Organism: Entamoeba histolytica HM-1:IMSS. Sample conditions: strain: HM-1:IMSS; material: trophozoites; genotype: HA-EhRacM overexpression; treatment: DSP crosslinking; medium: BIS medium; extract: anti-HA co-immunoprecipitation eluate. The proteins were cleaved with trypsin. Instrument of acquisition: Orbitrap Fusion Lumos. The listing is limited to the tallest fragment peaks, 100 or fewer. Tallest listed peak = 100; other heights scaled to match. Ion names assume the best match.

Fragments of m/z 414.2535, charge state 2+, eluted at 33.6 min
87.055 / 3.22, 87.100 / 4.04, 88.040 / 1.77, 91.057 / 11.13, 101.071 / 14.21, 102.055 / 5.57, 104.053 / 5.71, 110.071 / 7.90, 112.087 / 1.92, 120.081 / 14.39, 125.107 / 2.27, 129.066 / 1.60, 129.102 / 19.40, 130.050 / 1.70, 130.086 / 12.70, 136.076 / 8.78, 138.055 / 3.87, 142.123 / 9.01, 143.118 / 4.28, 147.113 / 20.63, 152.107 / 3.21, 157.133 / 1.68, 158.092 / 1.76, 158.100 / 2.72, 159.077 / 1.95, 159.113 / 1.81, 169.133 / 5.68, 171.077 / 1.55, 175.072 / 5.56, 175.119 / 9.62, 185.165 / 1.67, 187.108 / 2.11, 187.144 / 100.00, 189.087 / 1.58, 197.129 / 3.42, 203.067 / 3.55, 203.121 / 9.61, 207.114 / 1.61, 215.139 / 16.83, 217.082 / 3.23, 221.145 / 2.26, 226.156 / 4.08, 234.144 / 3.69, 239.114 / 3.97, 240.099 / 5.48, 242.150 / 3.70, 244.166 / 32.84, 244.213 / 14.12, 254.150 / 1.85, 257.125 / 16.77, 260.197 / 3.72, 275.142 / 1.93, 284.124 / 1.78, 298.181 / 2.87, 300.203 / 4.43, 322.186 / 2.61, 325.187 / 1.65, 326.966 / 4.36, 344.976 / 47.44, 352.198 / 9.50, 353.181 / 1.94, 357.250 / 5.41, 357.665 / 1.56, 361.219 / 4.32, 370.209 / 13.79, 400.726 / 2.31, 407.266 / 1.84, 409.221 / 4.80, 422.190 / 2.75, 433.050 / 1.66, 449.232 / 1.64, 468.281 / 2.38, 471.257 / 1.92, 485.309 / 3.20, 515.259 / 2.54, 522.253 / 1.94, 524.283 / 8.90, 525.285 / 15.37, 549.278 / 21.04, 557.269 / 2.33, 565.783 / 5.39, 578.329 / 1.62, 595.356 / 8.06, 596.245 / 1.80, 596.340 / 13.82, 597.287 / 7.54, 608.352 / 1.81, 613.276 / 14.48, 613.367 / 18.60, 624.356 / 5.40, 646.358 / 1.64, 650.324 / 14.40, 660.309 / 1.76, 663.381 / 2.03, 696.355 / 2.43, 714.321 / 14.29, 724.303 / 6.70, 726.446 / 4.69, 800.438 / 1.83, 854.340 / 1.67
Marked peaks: 147.113 y1 +K, 244.166 y2 +P, 357.250 y3 +I, 485.309 y4 +Q, 613.367 y5 +Q, 726.446 y6 +L, 215.139 b2 +TL, 471.257 b4 +QQ, 129.102 y1-H2O, 130.086 y1-NH3, 226.156 y2-H2O, 468.281 y4-NH3, 596.340 y5-NH3, 197.129 b2-H2O, 325.187 b3-H2O, 663.381 b6-H2O, 187.144 a2, 370.209 LQQ internal, 101.071 Q immonium
Peptide call: TLQQIPK
Confidence in the match: firm, 99%
Theoretical neutral mass: 826.4913 Da | Observed mass: 826.492 Da | Residues the ladder does not order: none